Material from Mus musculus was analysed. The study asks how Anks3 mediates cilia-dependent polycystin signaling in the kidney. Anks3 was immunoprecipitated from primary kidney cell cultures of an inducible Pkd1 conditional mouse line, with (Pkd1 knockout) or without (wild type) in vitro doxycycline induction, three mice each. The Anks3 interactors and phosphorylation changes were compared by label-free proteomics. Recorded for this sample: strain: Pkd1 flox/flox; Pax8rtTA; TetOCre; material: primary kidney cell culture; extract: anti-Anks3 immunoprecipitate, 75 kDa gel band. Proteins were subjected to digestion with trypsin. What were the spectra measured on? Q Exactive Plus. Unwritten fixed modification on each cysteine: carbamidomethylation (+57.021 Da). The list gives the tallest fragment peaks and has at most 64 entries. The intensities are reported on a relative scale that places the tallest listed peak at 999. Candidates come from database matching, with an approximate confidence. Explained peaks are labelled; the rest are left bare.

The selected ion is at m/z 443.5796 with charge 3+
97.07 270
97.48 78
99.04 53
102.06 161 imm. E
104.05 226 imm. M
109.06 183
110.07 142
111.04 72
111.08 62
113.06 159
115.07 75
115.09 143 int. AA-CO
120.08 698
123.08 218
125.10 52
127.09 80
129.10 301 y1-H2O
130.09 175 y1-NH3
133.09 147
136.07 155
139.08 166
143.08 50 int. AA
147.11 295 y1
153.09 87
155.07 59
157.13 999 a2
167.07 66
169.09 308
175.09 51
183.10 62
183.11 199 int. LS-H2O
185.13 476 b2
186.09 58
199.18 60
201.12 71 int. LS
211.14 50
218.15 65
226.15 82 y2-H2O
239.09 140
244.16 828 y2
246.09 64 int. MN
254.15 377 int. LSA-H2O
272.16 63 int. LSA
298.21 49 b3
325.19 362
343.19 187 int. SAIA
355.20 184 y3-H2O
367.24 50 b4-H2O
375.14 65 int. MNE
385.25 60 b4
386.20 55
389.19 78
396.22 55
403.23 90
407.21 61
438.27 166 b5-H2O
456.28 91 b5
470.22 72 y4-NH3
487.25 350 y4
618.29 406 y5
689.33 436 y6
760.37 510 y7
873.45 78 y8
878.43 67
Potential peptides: {"AILSAIAAMNEPK": "99%"}
Mods: none
Error: -0.0 ppm
Share of listed intensity explained: 62%
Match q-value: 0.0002
Protein match: Heterochromatin protein 1-binding protein 3 (Hp1bp3, Q3TEA8)
Residues: 345-357
Organism: Mus musculus